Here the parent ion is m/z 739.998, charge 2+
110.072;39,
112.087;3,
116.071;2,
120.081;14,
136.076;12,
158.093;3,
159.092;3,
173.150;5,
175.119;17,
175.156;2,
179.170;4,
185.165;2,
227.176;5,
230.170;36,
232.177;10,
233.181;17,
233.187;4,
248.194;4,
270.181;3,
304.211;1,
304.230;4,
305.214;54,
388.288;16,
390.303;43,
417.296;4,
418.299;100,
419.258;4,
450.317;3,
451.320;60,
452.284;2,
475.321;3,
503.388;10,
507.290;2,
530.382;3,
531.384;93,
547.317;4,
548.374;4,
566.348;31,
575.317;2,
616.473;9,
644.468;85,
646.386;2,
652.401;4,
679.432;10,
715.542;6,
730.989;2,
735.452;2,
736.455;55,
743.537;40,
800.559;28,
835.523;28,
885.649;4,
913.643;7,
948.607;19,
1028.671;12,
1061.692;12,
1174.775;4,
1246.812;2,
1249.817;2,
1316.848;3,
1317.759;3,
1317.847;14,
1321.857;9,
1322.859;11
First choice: [TMTpro]-LLLVGIDK[TMTpro]
Confidence: 99%
Modified residues: a TMTpro tag on the N-terminus and a TMTpro tag on K8
Explained intensity: 71%
Backbone bonds with an ion: 7 of 7
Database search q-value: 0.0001
Order not fixed by the main ion series: none
Ions assigned:
  227.176 int LL
  270.181 int LVG
  305.214 cleaved tag
  390.303 a1
  418.299 b1
  451.320 y1
  503.388 a2
  531.384 b2
  566.348 y2
  616.473 a3
  644.468 b3
  679.432 y3
  715.542 a4
  730.989 precursor-H2O++
  736.455 y4
  743.537 b4
  800.559 b5
  835.523 y5
  885.649 a6
  913.643 b6
  948.607 y6
  1028.671 b7
  1061.692 y7

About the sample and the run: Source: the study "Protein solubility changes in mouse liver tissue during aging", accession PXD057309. The sample was obtained from Mus musculus. The sample: run type: fraction series; material: liver; fraction: 15. Digest: trypsin. Spectra were acquired by HCD fragmentation; the instrument was Orbitrap Exploris 480.